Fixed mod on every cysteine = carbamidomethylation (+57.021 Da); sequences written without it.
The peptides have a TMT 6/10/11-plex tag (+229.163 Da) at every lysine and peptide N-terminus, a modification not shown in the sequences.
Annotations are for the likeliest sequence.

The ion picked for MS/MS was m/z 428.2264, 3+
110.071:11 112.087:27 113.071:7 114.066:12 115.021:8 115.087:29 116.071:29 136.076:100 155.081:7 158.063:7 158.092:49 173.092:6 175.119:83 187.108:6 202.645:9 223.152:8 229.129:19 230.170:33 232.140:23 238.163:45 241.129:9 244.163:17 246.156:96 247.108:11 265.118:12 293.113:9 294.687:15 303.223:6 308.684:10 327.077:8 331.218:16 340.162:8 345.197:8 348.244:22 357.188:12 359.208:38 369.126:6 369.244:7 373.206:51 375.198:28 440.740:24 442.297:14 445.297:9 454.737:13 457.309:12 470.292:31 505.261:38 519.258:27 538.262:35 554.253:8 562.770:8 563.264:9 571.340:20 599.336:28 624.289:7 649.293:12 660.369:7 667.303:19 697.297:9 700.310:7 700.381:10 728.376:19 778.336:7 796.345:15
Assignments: 136.076 [immonium Y], 246.156 [y2], 175.119 [y1], 373.206 [b4²⁺], 158.092 [y1-NH3], 538.262 [y4], 230.170 [intact tag], 470.292 [b2-NH3], 599.336 [b3-NH3], 375.198 [y3], 519.258 [b6²⁺], 112.087 [immonium R-NH3], 229.129 [y2-NH3], 728.376 [b4-NH3], 667.303 [y5], 244.163 [b2²⁺], 331.218 [b1], 796.345 [y6], 454.737 [b5²⁺], 265.118 [internal EY-CO], 649.293 [y5-H2O], 357.188 [y3-H2O], 308.684 [b3²⁺], 293.113 [internal EY], 778.336 [y6-H2O], 303.223 [a1]
Proposed sequence: TREEYEAR
Estimated confidence: very high
Formula: C51[13C]4H88N15[15N]O19 | Calculated mass: 1281.6516 Da | Precursor mass error: +4.5 ppm | Intensity explained: 60% | Order not fixed by the main ion series: none

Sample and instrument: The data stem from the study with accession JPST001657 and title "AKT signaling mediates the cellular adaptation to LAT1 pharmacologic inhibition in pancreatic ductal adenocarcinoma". Species: Homo sapiens. Sample details: strain: MIA PaCa-2; material: cells. Enzyme: trypsin. Data acquired on Q Exactive.